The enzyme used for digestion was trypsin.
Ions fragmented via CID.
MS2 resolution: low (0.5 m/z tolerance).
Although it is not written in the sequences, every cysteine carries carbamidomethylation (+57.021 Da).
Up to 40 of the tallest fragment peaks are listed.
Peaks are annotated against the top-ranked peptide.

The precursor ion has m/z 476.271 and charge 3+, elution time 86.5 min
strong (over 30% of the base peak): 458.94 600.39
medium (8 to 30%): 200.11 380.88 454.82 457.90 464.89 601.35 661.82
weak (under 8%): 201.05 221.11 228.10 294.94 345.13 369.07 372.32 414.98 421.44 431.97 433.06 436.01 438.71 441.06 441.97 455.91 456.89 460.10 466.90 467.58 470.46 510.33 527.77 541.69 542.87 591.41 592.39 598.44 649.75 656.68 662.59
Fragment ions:
200.11 → a2+
228.10 → b2+
345.13 → y3+
372.32 → y6++
542.87 → y9++
600.39 → y10++
Rank 1: NLDELVREILGR, firm, 99%
Mods: none; Theoretical neutral mass: 1425.7940 Da; Backbone bonds with an ion: 4 of 11